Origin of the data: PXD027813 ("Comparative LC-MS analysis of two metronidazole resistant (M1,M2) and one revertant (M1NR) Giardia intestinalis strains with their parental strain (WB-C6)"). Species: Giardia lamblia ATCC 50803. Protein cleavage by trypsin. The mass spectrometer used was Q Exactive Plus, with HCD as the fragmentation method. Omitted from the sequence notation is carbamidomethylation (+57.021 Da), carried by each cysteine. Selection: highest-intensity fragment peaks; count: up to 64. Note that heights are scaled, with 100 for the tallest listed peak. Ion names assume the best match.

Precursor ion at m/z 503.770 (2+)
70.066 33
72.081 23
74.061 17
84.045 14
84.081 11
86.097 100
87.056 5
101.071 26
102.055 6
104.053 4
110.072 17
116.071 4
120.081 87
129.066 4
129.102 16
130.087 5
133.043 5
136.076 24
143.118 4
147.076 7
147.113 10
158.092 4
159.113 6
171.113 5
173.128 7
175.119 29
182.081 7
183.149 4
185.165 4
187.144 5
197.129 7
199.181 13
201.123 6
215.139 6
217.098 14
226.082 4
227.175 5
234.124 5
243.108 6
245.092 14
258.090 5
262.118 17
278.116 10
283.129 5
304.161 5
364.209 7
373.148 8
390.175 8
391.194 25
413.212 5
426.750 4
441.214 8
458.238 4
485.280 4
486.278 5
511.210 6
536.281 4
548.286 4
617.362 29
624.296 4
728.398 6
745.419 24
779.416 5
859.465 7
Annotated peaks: 175.12 [y1 +R], 304.16 [y2 +E], 391.19 [y3 +S], 617.36 [y5 +LL], 745.42 [y6 +Q], 859.47 [y7 +N], 262.12 [b2 +FN], 390.18 [b3 +Q], 158.09 [y1-NH3], 728.40 [y6-NH3], 364.21 [y6-H2O²⁺], 245.09 [b2-NH3], 373.15 [b3-NH3], 234.12 [a2], 173.13 [internal LS-CO], 199.18 [internal LL-CO], 201.12 [internal LS], 227.18 [internal LL], 243.11 [internal NQ], 84.05 [immonium E-H2O], 86.10 [immonium L/I], 87.06 [immonium N], 101.07 [immonium Q], 102.06 [immonium E], 120.08 [immonium F]
Proposed peptide: FNQLLSER
Match probability: 0.99
Mods: none | Calculated monoisotopic mass: 1005.5243 Da | Explained intensity: 59% | Bond coverage: 6 of 7 | From protein: Pyruvate-flavodoxin oxidoreductase (GL50803_0017063, A8B852) | Position in protein: 1160-1167